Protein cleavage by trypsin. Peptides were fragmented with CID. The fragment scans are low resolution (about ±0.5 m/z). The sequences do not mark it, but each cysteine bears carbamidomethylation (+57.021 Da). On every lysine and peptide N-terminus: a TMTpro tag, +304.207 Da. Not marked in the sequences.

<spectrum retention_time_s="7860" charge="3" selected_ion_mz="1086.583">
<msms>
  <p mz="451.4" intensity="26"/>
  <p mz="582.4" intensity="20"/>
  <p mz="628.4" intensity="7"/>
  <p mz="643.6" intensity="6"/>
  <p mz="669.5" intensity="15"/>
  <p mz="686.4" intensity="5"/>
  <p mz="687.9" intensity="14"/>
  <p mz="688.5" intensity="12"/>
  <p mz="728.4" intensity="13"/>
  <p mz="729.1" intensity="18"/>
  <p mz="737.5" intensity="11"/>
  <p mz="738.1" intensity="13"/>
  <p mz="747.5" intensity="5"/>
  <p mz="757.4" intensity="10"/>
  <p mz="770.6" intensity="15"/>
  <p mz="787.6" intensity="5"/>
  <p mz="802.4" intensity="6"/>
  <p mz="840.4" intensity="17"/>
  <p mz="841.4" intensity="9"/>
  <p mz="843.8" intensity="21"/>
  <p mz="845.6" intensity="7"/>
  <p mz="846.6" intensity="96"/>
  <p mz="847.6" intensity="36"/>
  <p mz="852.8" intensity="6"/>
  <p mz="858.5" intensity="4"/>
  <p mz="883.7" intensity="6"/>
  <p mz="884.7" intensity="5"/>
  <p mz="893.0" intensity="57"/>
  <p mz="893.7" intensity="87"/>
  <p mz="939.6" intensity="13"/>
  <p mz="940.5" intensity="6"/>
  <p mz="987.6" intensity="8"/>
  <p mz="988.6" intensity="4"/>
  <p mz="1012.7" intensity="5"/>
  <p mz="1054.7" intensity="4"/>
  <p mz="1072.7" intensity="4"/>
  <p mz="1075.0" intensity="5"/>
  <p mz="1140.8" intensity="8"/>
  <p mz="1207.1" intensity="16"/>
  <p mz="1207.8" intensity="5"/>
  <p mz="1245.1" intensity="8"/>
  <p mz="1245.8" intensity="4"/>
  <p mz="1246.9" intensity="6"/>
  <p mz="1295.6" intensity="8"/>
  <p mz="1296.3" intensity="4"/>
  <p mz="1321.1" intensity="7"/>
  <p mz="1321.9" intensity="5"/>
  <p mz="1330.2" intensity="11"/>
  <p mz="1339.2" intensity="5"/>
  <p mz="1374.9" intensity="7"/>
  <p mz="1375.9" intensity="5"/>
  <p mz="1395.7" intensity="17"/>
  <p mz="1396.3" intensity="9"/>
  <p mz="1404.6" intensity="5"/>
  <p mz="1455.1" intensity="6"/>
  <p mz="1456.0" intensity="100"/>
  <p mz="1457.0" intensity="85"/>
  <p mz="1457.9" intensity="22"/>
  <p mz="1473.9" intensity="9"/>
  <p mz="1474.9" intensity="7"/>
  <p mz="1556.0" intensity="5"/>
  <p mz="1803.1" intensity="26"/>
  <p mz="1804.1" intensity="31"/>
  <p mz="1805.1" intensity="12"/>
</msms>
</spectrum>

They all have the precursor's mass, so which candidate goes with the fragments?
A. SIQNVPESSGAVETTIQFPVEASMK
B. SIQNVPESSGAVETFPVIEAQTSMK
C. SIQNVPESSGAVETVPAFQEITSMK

The answer is SIQNVPESSGAVETVPAFQEITSMK, option C.

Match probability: 99%
Fragment ions:
451.4 y1
582.4 y2
669.5 y3
687.9 b11++
728.4 y10++ or b12-H2O++
737.5 b12++
747.5 b4
770.6 y4
843.8 b14-H2O++
846.6 b5
847.6 b5 isotope
852.8 b14++
883.7 y5
884.7 y5 isotope
893.0 y13++
1012.7 y6
1054.7 b7-H2O
1072.7 b7
1140.8 y7
1207.1 y20++
1245.1 b21++
1246.9 b9
1295.6 b22++
1374.9 b11
1375.9 b11 isotope
1456.0 y10
1457.0 y10 isotope
1473.9 b12
1474.9 b12 isotope
1803.1 b15
1804.1 b15 isotope